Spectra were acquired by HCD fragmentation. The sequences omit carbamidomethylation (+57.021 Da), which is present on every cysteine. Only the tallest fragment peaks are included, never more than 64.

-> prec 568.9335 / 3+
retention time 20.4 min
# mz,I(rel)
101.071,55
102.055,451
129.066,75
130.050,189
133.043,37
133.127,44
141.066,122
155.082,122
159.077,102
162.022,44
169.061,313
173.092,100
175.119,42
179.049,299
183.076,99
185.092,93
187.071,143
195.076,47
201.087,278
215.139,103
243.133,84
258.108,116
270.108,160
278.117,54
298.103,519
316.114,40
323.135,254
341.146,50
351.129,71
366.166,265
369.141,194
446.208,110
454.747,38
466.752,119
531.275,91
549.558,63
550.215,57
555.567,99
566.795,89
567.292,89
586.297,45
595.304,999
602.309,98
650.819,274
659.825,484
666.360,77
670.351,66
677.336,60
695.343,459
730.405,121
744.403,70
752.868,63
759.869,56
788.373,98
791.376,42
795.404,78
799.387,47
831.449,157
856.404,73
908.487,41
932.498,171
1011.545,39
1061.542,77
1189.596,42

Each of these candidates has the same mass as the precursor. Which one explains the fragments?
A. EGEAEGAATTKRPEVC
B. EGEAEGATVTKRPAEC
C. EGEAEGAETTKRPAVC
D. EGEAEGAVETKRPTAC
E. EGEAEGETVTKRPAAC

C, namely EGEAEGAETTKRPAVC. In terms of matched b and y ions, the counts are 13 for A, 12 for B, 19 for C, 13 for D and 10 for E.

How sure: secure
Ions assigned:
179.049,y1
278.117,y2
446.208,y4
602.309,y5
730.405,y6
831.449,y7
932.498,y8
466.752,y8^2
1061.542,y9
531.275,y9^2
566.795,y10^2
1189.596,y11
595.304,y11^2
659.825,y12^2
695.343,y13^2
759.869,y14^2
788.373,y15^2
187.071,b2
316.114,b3
586.297,y11-H2O^2
650.819,y12-H2O^2
169.061,b2-H2O
298.103,b3-H2O
369.141,b4-H2O
102.055,a1
159.077,a2
101.071,internal-GA-CO
129.066,internal-GA
173.092,internal-EA-CO
183.076,internal-EA-H2O
201.087,internal-EA
258.108,internal-GEA
133.043,immonium C(cam)
567.292,y10^2 M+1